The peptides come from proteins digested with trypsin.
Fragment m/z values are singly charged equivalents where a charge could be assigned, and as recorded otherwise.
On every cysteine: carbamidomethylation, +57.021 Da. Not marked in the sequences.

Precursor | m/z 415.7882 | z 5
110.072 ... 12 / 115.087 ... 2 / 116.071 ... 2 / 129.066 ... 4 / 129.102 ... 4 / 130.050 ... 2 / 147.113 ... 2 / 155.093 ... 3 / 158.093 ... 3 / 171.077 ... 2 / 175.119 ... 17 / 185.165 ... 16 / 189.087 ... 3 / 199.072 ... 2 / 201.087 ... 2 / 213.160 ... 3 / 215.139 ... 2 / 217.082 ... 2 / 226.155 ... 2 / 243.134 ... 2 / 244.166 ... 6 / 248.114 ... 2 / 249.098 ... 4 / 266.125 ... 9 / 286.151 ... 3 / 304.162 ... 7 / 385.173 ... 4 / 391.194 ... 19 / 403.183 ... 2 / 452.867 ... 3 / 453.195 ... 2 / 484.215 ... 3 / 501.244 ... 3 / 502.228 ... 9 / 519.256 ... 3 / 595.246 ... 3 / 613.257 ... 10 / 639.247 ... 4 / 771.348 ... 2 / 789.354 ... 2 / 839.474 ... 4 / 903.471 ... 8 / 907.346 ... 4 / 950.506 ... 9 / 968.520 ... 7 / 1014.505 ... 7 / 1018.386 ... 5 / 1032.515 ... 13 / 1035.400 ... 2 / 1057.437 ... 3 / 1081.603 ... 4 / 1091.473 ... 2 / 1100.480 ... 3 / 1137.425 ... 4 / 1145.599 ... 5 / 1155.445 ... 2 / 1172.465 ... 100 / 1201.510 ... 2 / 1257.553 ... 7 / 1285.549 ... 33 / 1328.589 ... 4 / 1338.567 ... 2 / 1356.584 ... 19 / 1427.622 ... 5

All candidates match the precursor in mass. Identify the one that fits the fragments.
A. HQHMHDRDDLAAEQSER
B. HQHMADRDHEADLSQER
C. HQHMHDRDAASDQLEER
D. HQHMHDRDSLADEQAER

Result: A, HQHMHDRDDLAAEQSER. b and y ions with a match: 13 for A, 6 for B, 6 for C and 8 for D.

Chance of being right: 0.99
Assignments:
* 175.119 = y1+
* 304.162 = y2+
* 391.194 = y3+
* 519.256 = y4+
* 771.348 = y13++
* 266.125 = b2+
* 403.183 = b3+
* 1057.437 = b8+
* 1172.465 = b9+
* 1285.549 = b10+
* 1356.584 = b11+
* 452.867 = b11+++
* 1427.622 = b12+
* 158.093 = y1-NH3+
* 286.151 = y2-H2O+
* 501.244 = y4-H2O+
* 502.228 = y4-NH3+
* 248.114 = b2-H2O+
* 249.098 = b2-NH3+
* 385.173 = b3-H2O+
* 1155.445 = b9-NH3+
* 1338.567 = b11-H2O+
* 1257.553 = a10+
* 1328.589 = a11+
* 189.087 = internal-SE-CO
* 199.072 = internal-SE-H2O
* 201.087 = internal-AE
* 217.082 = internal-SE
* 110.072 = immonium H